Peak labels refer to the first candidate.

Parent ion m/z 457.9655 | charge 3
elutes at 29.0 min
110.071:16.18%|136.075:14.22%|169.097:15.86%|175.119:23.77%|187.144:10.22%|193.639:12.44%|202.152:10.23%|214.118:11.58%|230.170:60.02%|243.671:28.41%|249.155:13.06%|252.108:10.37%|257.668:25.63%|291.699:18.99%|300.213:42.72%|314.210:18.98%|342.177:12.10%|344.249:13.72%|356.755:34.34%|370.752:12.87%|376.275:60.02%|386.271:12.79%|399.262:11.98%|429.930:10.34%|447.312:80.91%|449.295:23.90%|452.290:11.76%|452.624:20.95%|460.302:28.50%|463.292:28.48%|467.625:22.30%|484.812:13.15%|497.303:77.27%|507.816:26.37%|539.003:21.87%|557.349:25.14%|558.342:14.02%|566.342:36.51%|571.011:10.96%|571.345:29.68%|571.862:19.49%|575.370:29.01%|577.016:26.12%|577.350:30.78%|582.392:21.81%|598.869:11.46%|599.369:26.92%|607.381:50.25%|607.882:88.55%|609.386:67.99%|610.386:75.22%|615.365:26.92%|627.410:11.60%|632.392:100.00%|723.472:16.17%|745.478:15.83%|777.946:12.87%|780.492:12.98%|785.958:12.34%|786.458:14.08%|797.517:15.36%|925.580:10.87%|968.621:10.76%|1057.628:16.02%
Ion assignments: 376.275 -> y1, 447.312 -> y2, 632.392 -> y5, 745.478 -> y6, 386.271 -> b1, 193.639 -> b1(2+), 627.410 -> b3, 314.210 -> b3(2+), 370.752 -> b4(2+), 925.580 -> b7, 463.292 -> b7(2+), 615.365 -> y5-NH3, 610.386 -> b3-NH3, 723.472 -> b4-NH3, 452.290 -> parent-NH3(3+), 230.170 -> cleaved tag
Sequences that fit: {"[TMT6plex]-RLQLAGGAK[TMT6plex]": "40%", "[TMT6plex]-RLLQGAGAK[TMT6plex]": "25%", "[TMT6plex]-RLLQAGGAK[TMT6plex]": "10%"}

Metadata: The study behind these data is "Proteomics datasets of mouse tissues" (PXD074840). The biological material was derived from Mus musculus. Sample details: strain: C57BL/6N; sex: male and female mixed in TMT set. Proteolysis: trypsin. Mass spectrometer Orbitrap Exploris 240, fragmentation HCD.